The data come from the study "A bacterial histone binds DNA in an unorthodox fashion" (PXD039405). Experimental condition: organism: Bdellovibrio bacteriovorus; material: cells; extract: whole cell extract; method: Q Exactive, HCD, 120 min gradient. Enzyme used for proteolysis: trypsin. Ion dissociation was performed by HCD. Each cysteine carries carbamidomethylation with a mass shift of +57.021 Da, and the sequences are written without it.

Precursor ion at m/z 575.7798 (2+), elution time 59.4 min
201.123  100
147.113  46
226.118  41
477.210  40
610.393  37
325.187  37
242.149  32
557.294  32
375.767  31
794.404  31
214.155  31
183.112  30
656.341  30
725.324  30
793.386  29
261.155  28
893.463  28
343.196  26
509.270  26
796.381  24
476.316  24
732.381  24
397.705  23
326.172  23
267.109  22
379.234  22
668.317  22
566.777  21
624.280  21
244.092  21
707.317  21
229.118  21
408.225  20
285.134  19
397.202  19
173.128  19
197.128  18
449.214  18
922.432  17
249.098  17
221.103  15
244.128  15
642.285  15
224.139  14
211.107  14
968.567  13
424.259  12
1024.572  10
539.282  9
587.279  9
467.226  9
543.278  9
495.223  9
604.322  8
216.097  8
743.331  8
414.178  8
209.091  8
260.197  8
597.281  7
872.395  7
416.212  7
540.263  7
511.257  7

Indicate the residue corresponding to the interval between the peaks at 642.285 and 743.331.
Peak-to-peak difference 101.046; matches threonine (T), residue mass 101.048.

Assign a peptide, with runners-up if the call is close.
#1 EVEHFTFNK (99%)

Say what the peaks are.
147.113 y_1, 201.123 a_2, 211.107 b_2-H2O, 229.118 b_2, 244.128 y_2-NH3, 261.155 y_2, 397.202 y_6++, 408.225 y_3, 414.178 internal EHF, 467.226 a_4, 477.210 b_4-H2O, 495.223 b_4, 509.270 y_4, 511.257 y_8++, 566.777 precursor-H2O++, 624.280 b_5-H2O, 642.285 b_5, 656.341 y_5, 725.324 b_6-H2O, 743.331 b_6, 793.386 y_6, 872.395 b_7-H2O, 922.432 y_7

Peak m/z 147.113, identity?
Ion y_1 is the peak at m/z 147.113: the last residue (K), charge 1+.